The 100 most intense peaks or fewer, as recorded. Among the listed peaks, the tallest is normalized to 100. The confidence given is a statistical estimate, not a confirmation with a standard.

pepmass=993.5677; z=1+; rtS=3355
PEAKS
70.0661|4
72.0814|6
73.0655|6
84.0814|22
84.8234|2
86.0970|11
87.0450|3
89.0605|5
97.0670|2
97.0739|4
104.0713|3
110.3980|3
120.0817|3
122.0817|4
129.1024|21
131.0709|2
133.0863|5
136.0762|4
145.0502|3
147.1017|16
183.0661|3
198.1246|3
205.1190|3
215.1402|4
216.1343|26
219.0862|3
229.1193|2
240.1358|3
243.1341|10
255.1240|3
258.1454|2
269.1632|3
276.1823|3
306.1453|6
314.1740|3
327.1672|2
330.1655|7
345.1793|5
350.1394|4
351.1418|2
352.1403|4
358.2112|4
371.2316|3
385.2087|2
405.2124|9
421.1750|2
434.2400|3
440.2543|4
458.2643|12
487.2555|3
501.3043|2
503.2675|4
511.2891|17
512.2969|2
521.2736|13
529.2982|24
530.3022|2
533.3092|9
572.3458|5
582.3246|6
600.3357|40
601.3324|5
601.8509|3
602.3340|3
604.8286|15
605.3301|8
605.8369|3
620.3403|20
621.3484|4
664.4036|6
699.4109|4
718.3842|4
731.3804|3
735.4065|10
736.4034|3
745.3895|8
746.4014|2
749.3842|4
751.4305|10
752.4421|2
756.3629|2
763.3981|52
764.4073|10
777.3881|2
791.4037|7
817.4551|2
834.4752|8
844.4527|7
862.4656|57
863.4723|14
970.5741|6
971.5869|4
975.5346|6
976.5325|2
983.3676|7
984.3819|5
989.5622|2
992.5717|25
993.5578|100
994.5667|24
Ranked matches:
#1 IESKAAYVL (confidence 0.90)
Modified residues: none
Molecular formula: C46H76N10O14
Calculated monoisotopic mass: 992.5542 Da
Precursor error: +6.2 ppm
Matched intensity: 63%
From protein: Ubiquitin carboxyl-terminal hydrolase 11 (USP11, P51784)
Taxon: Homo sapiens
Ions assigned: 993.5578 [precursor] | 862.4656 [b8] | 763.3981 [b7] | 600.3357 [b6] | 216.1343 [int. SK] | 994.5667 [precursor isotope] | 529.2982 [b5] | 84.0814 [Imm-K-NH3] | 511.2891 [b5-H2O] | 863.4723 [b8 isotope] | 458.2643 [b4] | 86.0970 [Imm-L/I] | 243.1341 [b2] | 764.4073 [b7 isotope] | 735.4065 [a7] | 751.4305 [y7] | 405.2124 [int. AAYV] | 834.4752 [a8] | 745.3895 [b7-H2O] | 844.4527 [b8-H2O] | 330.1655 [b3] | 582.3246 [b6-H2O] | 306.1453 [int. AAY] | 72.0814 [Imm-V] | 664.4036 [y6] | 345.1793 [int. ESK] | 358.2112 [int. SKAA] | 136.0762 [Imm-Y] | 215.1402 [a2] | 440.2543 [b4-H2O] | 736.4034 [a7 isotope] | 434.2400 [int. KAAY] | 198.1246 [int. SK-H2O] | 530.3022 [b5 isotope] | 327.1672 [int. ESK-H2O] | 501.3043 [a5] | 512.2969 [b5-H2O isotope]

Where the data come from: The material is from Homo sapiens. HLA class I peptides immunopurified from 1x10^9 cells with W6/32 antibody, eluted with 1% TFA, 5 kDa filtered; Reprosil C18-Aqua capillary column, 180 min 7-40% acetonitrile gradient, Q Exactive Plus data-dependent MS/MS. Recorded for this sample: strain: HMy2.C1R transfected with HLA-B*40:02; material: B lymphoblastoid cells; extract: HLA class I-bound peptides (W6/32 immunoaffinity, acid elution). Digestion protocol: none (no protease). Spectra were acquired by HCD fragmentation.